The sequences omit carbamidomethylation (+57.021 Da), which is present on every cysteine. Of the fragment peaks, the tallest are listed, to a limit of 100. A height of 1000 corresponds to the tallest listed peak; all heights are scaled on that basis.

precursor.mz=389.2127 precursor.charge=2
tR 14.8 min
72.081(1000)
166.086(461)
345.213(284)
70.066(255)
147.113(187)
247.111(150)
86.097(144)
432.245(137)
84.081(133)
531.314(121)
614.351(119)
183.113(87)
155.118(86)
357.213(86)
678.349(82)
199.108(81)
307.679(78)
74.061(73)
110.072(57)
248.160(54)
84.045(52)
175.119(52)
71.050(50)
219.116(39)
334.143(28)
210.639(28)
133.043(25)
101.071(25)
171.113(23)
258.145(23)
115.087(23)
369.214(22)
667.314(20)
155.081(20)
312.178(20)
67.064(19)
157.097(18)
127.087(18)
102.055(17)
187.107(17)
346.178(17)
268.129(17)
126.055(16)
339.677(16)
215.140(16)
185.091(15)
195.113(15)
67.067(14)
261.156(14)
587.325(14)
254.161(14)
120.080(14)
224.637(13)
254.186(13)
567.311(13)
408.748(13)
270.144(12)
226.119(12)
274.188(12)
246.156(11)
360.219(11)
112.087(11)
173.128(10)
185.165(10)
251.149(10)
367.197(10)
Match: VM(+15.99)VSPTK (confidence 0.99)
PTMs: oxidation on M2
Formula: C33H60N8O11S
Monoisotopic mass: 776.4102 Da
Error: +0.8 ppm
Matched intensity: 69%
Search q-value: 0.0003
Measured neutral mass: 776.411 Da
Order taken from the database: none
Peak labels: 72.081 is imm(V), 345.213 is y3, 70.066 is imm(P), 147.113 is y1, 247.111 is b2, 432.245 is y4, 84.081 is imm(K-NH3), 531.314 is y5, 614.351 is y6-CH4SO, 183.113 is b2-CH4SO, 357.213 is parent-CH4SO++, 678.349 is y6, 199.108 is internal PT, 307.679 is y6-CH4SO++, 74.061 is imm(T), 248.160 is y2, 219.116 is a2, 334.143 is internal M(+15.99)VS, 171.113 is internal PT-CO, 369.214 is b4-CH4SO, 157.097 is internal SP-CO, 187.107 is internal VS, 346.178 is b3, 339.677 is y6++, 185.091 is internal SP, 567.311 is b6-CH4SO

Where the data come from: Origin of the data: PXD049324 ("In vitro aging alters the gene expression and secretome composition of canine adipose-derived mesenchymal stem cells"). Sample source (organism): Canis lupus familiaris. Sample details: strain: adipose-derived mesenchymal stem cells; material: secretome (conditioned culture medium); health: healthy donor; medium: serum-free DMEM low glucose, 48 h; extract: TCA/deoxycholate protein precipitation, trypsin digest. Digestion of the proteins employed trypsin. Instrument used: Q Exactive Plus.